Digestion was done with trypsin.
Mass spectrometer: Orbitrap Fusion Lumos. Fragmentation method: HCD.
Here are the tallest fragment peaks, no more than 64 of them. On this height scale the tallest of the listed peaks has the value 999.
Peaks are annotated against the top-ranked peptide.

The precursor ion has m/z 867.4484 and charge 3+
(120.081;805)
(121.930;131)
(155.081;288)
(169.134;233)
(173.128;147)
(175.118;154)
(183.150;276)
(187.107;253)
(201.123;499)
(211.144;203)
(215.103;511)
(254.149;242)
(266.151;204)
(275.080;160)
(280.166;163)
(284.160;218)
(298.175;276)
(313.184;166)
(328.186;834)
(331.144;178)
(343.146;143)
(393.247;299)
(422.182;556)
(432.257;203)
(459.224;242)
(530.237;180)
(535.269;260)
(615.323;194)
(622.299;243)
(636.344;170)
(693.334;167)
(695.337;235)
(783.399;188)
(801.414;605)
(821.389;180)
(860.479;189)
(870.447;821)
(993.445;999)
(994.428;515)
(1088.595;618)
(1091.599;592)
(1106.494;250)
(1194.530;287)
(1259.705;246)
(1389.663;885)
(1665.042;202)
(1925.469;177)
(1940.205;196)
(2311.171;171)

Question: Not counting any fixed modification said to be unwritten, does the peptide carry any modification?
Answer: Yes: carbamidomethylation on C23.

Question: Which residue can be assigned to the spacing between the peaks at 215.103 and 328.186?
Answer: For a gap of 113.083, the match is leucine or isoleucine (L/I), with residue mass 113.084.

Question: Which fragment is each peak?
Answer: {"175.118": "y1", "422.182": "y3", "535.269": "y4", "622.299": "y5", "693.334": "y6", "821.389": "y7", "993.445": "y9", "1389.663": "y13", "695.337": "y13++", "215.103": "b2", "328.186": "b3", "459.224": "b4", "801.414": "b7", "783.399": "b7-H2O", "187.107": "a2", "266.151": "internal PVS-H2O", "280.166": "internal PLS-H2O", "284.160": "internal PVS", "298.175": "internal PLS"}

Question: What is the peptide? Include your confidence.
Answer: DVLMTQIPLSLPVSLGDQASISC[Carbamidomethyl]R (99%)

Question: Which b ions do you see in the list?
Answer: b2, b3, b4 and b7.